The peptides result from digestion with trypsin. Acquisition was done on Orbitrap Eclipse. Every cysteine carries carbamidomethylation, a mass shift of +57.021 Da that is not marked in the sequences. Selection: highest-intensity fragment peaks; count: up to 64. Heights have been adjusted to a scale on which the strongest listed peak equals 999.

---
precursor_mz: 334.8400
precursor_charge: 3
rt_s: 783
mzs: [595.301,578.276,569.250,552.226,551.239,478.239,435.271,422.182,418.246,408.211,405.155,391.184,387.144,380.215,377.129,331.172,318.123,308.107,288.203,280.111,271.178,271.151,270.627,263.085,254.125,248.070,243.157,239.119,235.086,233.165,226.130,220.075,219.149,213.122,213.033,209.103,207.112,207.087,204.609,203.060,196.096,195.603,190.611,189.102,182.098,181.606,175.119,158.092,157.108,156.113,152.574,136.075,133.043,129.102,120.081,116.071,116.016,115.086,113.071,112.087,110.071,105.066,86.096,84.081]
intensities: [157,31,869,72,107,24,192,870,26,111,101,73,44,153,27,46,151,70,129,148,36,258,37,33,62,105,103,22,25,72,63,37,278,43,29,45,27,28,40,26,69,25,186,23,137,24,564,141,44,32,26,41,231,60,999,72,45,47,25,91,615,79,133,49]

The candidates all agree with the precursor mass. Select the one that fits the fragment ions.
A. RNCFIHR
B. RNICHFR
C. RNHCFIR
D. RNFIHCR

Answer C: RNHCFIR. The matched b and y ions number 2 for A, 2 for B, 7 for C and 2 for D.

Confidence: 99%
Labelled peaks: imm. L/I (86.096); imm. H (110.071); imm. R-NH3 (112.087); imm. F (120.081); imm. C(cam) (133.043); y1-H2O (157.108); y1-NH3 (158.092); y1 (175.119); b3-H2O 2+ (195.603); b3-NH3 2+ (196.096); b3 2+ (204.609); a2 (243.157); b2-NH3 (254.125); b2 (271.151); y2-NH3 (271.178); internal-CF-CO (280.111); y2 (288.203); internal-CF (308.107); a3 (380.215); b3-NH3 (391.184); b3 (408.211); y3-NH3 (418.246); y3 (435.271); y4-NH3 (578.276); y4 (595.301)